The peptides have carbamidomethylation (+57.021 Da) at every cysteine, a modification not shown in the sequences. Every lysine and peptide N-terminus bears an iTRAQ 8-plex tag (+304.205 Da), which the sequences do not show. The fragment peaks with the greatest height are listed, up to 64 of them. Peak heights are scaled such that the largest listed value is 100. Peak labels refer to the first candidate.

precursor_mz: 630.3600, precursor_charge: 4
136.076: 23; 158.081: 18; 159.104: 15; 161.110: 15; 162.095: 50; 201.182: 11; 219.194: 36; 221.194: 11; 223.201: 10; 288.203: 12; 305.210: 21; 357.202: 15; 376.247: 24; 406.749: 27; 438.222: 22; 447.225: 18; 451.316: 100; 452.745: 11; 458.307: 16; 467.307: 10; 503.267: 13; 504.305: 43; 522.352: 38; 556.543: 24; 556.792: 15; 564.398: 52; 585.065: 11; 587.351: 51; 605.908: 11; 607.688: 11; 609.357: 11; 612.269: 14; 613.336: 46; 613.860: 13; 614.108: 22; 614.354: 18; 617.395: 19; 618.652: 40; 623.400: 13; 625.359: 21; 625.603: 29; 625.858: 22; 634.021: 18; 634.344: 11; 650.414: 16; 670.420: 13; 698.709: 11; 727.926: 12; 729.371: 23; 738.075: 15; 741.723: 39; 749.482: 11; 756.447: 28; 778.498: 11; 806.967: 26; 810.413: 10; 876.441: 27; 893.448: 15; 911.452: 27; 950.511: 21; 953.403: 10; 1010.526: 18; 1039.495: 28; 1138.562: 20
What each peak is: 305.210 -> intact tag, 376.247 -> b1, 451.316 -> y1, 504.305 -> b2, 564.398 -> y2, 617.395 -> b3, 625.858 -> p-H2O^4+, 670.420 -> y6^2+, 727.926 -> y7^2+, 756.447 -> y8^2+, 778.498 -> y4, 806.967 -> y9^2+
Putative IDs:
1) AQLGTMTGDEKDVLK [secure]
Modified residues: only the fixed ones | Chemical formula: C88[13C]21H188N27[15N]3O34S | Mass error: -5.2 ppm | Matched intensity: 26% | Protein: EH domain-containing protein (PTTT1_LOCUS121, A0A8J9RY42) | Protein positions: 499-513 | Organism: Phaeodactylum tricornutum

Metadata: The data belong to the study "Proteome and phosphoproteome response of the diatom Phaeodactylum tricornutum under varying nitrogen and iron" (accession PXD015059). The sample material stems from Phaeodactylum tricornutum. Recorded for this sample: material: cells. The proteins had been digested by trypsin. Spectra from LTQ Orbitrap Velos.